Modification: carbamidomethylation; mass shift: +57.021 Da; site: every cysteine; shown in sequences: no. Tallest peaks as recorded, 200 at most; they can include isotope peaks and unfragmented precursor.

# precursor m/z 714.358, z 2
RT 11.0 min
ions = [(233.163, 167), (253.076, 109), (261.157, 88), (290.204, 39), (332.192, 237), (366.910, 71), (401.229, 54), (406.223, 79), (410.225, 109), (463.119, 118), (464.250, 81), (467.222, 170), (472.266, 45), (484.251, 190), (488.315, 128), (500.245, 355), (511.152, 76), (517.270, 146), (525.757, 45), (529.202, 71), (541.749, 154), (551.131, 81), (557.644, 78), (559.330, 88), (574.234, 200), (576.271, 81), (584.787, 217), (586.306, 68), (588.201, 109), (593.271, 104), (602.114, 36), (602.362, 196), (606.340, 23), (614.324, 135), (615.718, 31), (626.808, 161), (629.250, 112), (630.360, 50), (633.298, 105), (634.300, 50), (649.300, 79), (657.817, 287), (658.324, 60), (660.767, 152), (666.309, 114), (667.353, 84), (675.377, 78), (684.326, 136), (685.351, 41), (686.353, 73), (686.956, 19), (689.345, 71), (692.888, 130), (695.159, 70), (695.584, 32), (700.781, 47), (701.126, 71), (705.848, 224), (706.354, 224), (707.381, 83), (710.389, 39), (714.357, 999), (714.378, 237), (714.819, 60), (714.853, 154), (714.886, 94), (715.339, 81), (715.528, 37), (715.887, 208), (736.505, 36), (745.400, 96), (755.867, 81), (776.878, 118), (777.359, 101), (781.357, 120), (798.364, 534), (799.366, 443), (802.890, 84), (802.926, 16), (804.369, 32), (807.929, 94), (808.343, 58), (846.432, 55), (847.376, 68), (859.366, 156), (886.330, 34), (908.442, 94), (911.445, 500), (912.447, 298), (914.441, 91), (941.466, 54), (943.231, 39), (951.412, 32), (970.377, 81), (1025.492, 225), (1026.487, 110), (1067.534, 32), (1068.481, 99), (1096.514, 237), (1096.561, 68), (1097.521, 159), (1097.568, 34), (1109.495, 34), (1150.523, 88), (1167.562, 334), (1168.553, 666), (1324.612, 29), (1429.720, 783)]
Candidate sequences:
1. IFAANINYDTGTK (0.99)
PTMs: none | Chemical formula: C64H98N16O21 | Calculated mass: 1426.7092 Da | Matched intensity: 45% | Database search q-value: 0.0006 | Observed mass: 1426.701 Da
Annotated peaks: parent^2 714.36; y7 798.36; y8 911.45; y7 13C 799.37; b5-17 500.25; y11 1167.56; y8 13C 912.45; y12^2 657.82; b3 332.19; y10 1096.51; y9 1025.49; parent-17^2 705.85; parent-17^2 13C 706.35; a6 602.36; a2 233.16; y10 13C 1097.52; parent^2 13C 714.85; b5 517.27; y6 684.33; y6-18 666.31; y9 13C 1026.49; b2 261.16; y11-17 1150.52; y4 406.22; y12-17^2 649.30; y12^2 13C 658.32; b6 630.36

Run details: enzyme=trypsin. Run on timsTOF Pro, fragmented with CID.